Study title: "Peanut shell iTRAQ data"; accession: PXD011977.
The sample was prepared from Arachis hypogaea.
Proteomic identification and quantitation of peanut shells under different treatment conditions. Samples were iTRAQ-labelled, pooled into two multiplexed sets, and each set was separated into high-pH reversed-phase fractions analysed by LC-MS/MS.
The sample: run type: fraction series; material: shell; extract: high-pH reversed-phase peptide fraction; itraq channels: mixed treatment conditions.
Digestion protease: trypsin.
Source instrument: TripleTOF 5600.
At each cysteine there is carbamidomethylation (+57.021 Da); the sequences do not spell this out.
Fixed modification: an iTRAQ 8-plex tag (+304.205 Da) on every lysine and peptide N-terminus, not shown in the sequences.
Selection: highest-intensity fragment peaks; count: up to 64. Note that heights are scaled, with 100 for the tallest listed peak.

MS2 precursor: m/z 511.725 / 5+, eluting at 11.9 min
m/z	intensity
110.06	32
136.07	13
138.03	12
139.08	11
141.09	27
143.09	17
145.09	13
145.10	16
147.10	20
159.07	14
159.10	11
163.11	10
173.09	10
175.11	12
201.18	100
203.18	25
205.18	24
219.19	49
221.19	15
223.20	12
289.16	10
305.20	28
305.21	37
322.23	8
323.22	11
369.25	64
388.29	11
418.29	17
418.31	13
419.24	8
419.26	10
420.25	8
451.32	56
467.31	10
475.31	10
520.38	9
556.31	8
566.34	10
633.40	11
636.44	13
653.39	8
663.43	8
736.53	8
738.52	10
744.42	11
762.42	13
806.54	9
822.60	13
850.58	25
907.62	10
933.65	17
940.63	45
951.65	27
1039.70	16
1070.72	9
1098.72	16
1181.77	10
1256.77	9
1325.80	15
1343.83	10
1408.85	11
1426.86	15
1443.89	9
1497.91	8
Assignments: {"451.32": "y1", "940.63": "y3", "1039.70": "y4", "369.25": "b1^2+", "951.65": "b3", "1098.72": "b4", "1256.77": "b6", "1343.83": "b7", "933.65": "b3-H2O", "1181.77": "b5-H2O", "1325.80": "b7-H2O", "1426.86": "b8-H2O", "1497.91": "b9-H2O", "822.60": "a2", "1070.72": "a4"}
Sequence: KITFTGSTAVGKK (near certain, 99%)
Modifications: only the fixed ones; Molecular formula: C88[13C]28H200N28[15N]4O30; Calculated mass: 2553.5929 Da; Explained intensity: 29%; Taxon: Arachis hypogaea; Observed mass: 2553.589 Da